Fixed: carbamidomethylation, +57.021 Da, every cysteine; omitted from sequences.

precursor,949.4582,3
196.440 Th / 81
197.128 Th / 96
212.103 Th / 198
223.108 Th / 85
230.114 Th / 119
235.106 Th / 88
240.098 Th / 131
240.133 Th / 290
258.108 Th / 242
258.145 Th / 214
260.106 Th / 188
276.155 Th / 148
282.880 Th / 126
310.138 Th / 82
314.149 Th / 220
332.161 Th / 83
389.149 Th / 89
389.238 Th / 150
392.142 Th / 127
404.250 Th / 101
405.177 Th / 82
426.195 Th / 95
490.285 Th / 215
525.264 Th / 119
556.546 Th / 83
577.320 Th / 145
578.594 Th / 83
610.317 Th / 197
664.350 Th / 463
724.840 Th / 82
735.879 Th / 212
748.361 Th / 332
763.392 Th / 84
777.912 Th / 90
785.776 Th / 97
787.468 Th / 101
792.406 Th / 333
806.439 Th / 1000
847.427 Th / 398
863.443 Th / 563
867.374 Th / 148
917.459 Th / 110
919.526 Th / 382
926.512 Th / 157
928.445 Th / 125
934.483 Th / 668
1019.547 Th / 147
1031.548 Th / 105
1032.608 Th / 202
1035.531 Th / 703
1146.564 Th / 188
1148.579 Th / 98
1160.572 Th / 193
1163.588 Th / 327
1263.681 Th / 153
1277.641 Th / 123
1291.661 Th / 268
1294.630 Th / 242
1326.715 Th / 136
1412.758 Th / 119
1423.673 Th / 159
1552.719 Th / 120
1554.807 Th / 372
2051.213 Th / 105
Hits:
1. EKLSYVALDFEQEMQTAAQSSTLEK - 90%
PTMs: none
Chemical formula: C123H196N30O45S
Mass error: -5.8 ppm
Bonds covered: 14 of 24
Neutral mass: 2845.353 Da
Order taken from the database: E1-K2, L3-D9, F10-Q12, E24-K25
Assignments:
196.440 Th / 81 (n/a)
197.128 Th / 96 (n/a)
212.103 Th / 198 (internal-QT-18)
223.108 Th / 85 (n/a)
230.114 Th / 119 (internal-QT)
235.106 Th / 88 (n/a)
240.098 Th / 131 (internal-EQ-18)
240.133 Th / 290 (b2-18)
258.108 Th / 242 (internal-EQ)
258.145 Th / 214 (b2)
260.106 Th / 188 (internal-MQ)
276.155 Th / 148 (y2)
282.880 Th / 126 (n/a)
310.138 Th / 82 (n/a)
314.149 Th / 220 (n/a)
332.161 Th / 83 (n/a)
389.149 Th / 89 (internal-QEM)
389.238 Th / 150 (y3)
392.142 Th / 127 (internal-DFE)
404.250 Th / 101 (n/a)
405.177 Th / 82 (internal-FEQ)
426.195 Th / 95 (n/a)
490.285 Th / 215 (y4)
525.264 Th / 119 (n/a)
556.546 Th / 83 (n/a)
577.320 Th / 145 (y5)
578.594 Th / 83 (n/a)
610.317 Th / 197 (n/a)
664.350 Th / 463 (y6)
724.840 Th / 82 (n/a)
735.879 Th / 212 (n/a)
748.361 Th / 332 (n/a)
763.392 Th / 84 (n/a)
777.912 Th / 90 (n/a)
785.776 Th / 97 (n/a)
787.468 Th / 101 (n/a)
792.406 Th / 333 (y7)
806.439 Th / 1000 (n/a)
847.427 Th / 398 (n/a)
863.443 Th / 563 (y8)
867.374 Th / 148 (n/a)
917.459 Th / 110 (y9-17)
919.526 Th / 382 (n/a)
926.512 Th / 157 (n/a)
928.445 Th / 125 (n/a)
934.483 Th / 668 (y9)
1019.547 Th / 147 (b9)
1031.548 Th / 105 (n/a)
1032.608 Th / 202 (n/a)
1035.531 Th / 703 (y10)
1146.564 Th / 188 (y11-17)
1148.579 Th / 98 (n/a)
1160.572 Th / 193 (n/a)
1163.588 Th / 327 (y11)
1263.681 Th / 153 (n/a)
1277.641 Th / 123 (b11-18)
1291.661 Th / 268 (n/a)
1294.630 Th / 242 (y12)
1326.715 Th / 136 (n/a)
1412.758 Th / 119 (n/a)
1423.673 Th / 159 (y13)
1552.719 Th / 120 (n/a)
1554.807 Th / 372 (n/a)
2051.213 Th / 105 (n/a)
Another precursor seems to contribute: LAMQEFM[+15.9949]ILPVGASTFK/2 at m/z 949.99, with y6 = 610.32 | y8 = 806.44 | b7 = 867.37 | y9 = 919.53 | y10 = 1032.61 | y12 = 1326.72

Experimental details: The sample analysed here came from Sparus aurata. Experimental condition: material: skin mucus; treatment: hypoxia. The proteins were cleaved with trypsin. Acquisition instrument: Q Exactive.